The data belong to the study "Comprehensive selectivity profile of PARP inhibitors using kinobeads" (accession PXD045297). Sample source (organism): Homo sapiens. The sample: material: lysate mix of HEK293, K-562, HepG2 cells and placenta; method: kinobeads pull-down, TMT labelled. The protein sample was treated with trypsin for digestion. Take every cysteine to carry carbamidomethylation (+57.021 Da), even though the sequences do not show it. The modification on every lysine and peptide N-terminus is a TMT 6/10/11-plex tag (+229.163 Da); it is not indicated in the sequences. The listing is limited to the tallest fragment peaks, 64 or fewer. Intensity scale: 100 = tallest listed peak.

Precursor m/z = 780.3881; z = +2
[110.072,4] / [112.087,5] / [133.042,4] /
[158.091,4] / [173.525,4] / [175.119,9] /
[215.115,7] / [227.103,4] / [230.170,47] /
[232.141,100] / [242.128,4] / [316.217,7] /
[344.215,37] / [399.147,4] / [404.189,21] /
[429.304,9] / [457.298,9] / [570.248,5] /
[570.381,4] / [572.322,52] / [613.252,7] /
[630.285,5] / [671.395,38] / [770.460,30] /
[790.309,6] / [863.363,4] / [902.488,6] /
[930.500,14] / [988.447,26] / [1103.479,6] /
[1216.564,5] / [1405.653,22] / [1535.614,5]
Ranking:
1. NIDVVCPEGDGR: near certain, 99%
Molecular formula: C61[13C]4H107N18[15N]O23S
Monoisotopic mass: 1558.7612 Da
Precursor error: +0.3 ppm
Explained intensity: 88%
Protein match: Protease 1 (P15636)
Protein positions: 212-223
Taxon: Achromobacter lyticus
Observed mass: 1558.762 Da
Termini: one end was not made by the enzyme
Stretches of unproven order: P7-E8, G9-D10
Identified fragments:
[110.072,4] <?> / [112.087,5] <immonium R-NH3> / [133.042,4] <immonium C(cam)> /
[158.091,4] <y1-NH3> / [173.525,4] <?> / [175.119,9] <y1> /
[215.115,7] <y2-NH3> / [227.103,4] <int(PE)> / [230.170,47] <cleaved tag> /
[232.141,100] <y2> / [242.128,4] <?> / [316.217,7] <a1> /
[344.215,37] <b1> / [399.147,4] <?> / [404.189,21] <y4> /
[429.304,9] <a2> / [457.298,9] <b2> / [570.248,5] <?> /
[570.381,4] <?> / [572.322,52] <b3> / [613.252,7] <y6-NH3> /
[630.285,5] <y6> / [671.395,38] <b4> / [770.460,30] <b5> /
[790.309,6] <y7> / [863.363,4] <?> / [902.488,6] <?> /
[930.500,14] <b6> / [988.447,26] <y9> / [1103.479,6] <y10> /
[1216.564,5] <y11> / [1405.653,22] <?> / [1535.614,5] <?>